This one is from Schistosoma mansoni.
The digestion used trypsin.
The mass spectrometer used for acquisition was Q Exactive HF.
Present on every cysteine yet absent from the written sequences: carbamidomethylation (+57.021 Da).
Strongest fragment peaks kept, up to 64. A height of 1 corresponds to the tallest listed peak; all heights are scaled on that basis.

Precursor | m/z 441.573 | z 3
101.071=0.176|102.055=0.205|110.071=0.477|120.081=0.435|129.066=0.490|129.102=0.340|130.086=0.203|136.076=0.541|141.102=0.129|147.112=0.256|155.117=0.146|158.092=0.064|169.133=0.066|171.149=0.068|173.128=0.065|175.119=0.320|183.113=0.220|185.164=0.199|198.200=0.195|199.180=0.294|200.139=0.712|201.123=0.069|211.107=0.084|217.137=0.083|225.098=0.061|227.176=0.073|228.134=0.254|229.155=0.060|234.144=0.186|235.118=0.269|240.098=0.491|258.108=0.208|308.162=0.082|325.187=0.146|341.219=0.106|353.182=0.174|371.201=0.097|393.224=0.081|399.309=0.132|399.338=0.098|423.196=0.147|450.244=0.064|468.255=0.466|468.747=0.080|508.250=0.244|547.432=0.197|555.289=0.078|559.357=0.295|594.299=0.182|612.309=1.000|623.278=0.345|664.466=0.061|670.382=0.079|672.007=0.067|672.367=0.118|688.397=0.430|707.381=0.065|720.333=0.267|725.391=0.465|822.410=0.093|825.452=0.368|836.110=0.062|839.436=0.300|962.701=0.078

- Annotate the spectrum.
  147.112: y1
234.144: y2
371.201: y3
468.255: y4
555.289: y5
612.309: y6
725.391: y7
839.436: y8
258.108: b2
129.102: y1-H2O
130.086: y1-NH3
450.244: y4-H2O
594.299: y6-H2O
707.381: y7-H2O
822.410: y8-NH3
240.098: b2-H2O
353.182: b3-H2O
102.055: a1
341.219: int IIN
101.071: Imm-Q
110.071: Imm-H

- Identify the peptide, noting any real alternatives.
  #1 EQIINLGSPHSK, 99%

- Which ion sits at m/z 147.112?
  m/z 147.112, ion y1, the last residue (K), charge 1+.

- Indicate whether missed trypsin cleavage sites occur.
  No site was missed.

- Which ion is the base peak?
  m/z 612.309 is y6: the last 6 residues (GSPHSK), charge 1+.